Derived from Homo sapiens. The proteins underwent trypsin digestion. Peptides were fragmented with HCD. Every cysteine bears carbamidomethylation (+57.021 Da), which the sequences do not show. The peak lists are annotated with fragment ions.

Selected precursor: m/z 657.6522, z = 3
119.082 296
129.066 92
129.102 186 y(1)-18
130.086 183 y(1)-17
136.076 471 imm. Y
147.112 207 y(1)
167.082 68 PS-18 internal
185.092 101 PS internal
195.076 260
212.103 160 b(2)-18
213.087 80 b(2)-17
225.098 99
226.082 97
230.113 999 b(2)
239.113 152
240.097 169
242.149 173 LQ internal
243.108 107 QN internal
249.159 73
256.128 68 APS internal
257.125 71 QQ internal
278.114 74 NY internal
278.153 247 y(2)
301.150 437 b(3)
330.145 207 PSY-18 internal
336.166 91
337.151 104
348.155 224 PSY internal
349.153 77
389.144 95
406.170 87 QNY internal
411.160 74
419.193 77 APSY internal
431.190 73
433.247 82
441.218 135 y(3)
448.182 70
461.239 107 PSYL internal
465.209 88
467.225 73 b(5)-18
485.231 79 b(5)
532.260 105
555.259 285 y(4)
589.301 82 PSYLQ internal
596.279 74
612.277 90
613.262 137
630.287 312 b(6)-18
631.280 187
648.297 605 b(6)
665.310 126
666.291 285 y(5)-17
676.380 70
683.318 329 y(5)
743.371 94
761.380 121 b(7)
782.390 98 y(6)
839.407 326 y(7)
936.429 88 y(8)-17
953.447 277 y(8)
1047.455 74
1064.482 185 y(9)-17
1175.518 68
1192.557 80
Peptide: TQAPSYLQQNGVQNYMK as its M+1 isotope - 0.90
Modified residues: none
Share of listed intensity explained: 71%
From protein: Cullin-5 (CUL5, Q93034)
Protein positions: 216-232
Species: Homo sapiens
Precursor neutral mass: 1969.935 Da (M+1 peak)